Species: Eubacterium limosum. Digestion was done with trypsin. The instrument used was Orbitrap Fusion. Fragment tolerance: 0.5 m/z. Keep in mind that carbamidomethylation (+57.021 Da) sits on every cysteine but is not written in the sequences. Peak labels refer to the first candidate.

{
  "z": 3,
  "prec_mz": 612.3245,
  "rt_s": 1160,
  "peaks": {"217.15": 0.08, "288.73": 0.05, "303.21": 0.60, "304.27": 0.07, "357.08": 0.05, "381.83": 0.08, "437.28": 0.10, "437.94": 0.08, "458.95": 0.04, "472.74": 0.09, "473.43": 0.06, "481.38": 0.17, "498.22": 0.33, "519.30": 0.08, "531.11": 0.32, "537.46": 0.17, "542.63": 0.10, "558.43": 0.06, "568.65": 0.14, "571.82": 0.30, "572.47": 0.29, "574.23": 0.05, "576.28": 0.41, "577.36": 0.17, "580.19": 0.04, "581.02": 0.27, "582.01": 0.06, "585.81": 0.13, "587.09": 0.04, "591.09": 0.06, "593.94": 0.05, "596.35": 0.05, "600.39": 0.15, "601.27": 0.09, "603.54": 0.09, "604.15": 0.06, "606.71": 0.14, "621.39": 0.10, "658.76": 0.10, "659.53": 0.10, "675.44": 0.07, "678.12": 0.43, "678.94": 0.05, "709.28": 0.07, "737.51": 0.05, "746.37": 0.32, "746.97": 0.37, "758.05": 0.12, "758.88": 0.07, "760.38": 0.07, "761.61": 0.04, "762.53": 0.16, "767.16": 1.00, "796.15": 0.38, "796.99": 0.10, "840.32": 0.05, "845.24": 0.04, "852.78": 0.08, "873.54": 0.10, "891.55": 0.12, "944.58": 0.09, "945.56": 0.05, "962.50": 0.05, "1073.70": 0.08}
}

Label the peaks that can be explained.
- y2+, 303.21
- y4+, 519.30
- y5+, 576.28
- y5++, 288.73
- y6+, 675.44
- y7+, 762.53
- y7++, 381.83
- y8+, 891.55
- y9+, 962.50
- y13++, 678.12
- y14++, 746.37
- y14+++, 498.22
- y15++, 796.15
- y15+++, 531.11
- y16++, 852.78
- b4+, 481.38
- b7+, 760.38
- b8+, 873.54
- b9+, 944.58
- b10+, 1073.70
- b10++, 537.46
- b11++, 581.02
- b13++, 658.76
- b15++, 767.16
- y5-H2O+, 558.43
- y14-H2O++, 737.51
- b11-H2O++, 571.82
- b12-H2O++, 621.39
- b15-H2O++, 758.05
- a2+, 217.15
- b8++ or y8-H2O++, 437.28
- b9++ or y9-H2O++, 472.74
- b5-H2O+ or y12-H2O++, 600.39
- p-H2O+++, 606.71
- y5+ 13C, 577.36

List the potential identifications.
MLVHHAALAESVGTDKR
How sure: confident, 99%

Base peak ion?
The peak at m/z 767.16 is the ion b15++, which here means the first 15 residues (MLVHHAALAESVGTD), charge 2+.

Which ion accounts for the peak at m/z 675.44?
The signal at m/z 675.44 corresponds to y6+, namely the last 6 residues (VGTDKR), charge 1+.